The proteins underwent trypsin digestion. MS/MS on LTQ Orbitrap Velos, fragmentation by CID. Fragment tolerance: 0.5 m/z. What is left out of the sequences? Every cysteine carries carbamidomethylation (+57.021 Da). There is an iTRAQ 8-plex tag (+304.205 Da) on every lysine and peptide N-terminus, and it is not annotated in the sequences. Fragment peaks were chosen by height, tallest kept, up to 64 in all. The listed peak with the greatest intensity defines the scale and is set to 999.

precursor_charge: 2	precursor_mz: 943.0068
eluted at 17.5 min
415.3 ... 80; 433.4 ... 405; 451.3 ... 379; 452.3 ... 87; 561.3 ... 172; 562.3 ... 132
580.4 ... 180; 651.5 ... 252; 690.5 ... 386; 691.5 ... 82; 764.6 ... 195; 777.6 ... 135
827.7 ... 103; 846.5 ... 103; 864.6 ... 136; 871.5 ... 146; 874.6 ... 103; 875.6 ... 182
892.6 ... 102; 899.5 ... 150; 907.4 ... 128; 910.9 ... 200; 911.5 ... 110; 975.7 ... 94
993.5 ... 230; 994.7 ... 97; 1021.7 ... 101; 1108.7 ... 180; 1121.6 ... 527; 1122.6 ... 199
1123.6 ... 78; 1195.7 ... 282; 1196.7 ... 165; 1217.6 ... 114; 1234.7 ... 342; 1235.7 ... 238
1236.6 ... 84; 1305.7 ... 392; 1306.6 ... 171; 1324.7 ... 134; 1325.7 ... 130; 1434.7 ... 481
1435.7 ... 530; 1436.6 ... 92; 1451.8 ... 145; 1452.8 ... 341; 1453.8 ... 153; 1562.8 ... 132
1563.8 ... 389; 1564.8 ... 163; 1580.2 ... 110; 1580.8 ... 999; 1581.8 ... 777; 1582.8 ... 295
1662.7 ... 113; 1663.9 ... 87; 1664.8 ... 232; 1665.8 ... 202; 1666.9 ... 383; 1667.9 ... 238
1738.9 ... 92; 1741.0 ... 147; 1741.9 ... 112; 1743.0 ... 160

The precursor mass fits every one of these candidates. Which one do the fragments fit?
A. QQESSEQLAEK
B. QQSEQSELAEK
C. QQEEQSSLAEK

The answer is A, QQESSEQLAEK. Matching b and y ions: 20 for A, 14 for B and 14 for C.

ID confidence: 99%
Assignments: 451.3 = y1 +K | 580.4 = y2 +E | 651.5 = y3 +A | 764.6 = y4 +L | 892.6 = y5 +Q | 1021.7 = y6 +E | 1108.7 = y7 +S | 1195.7 = y8 +S | 1324.7 = y9 +E | 1452.8 = y10 +Q | 561.3 = b2 +QQ | 690.5 = b3 +E | 864.6 = b5 +SS | 993.5 = b6 +E | 1121.6 = b7 +Q | 1234.7 = b8 +L | 1305.7 = b9 +A | 1434.7 = b10 +E | 874.6 = y5-H2O | 875.6 = y5-NH3 | 846.5 = b5-H2O | 1217.6 = b8-NH3 | 433.4 = b1 or y1-H2O | 452.3 = y1 M+1 | 691.5 = b3 M+1 | 994.7 = b6 M+1 | 1122.6 = b7 M+1 | 1196.7 = y8 M+1 | 1235.7 = b8 M+1 | 1306.6 = b9 M+1 | 1325.7 = y9 M+1 | 1453.8 = y10 M+1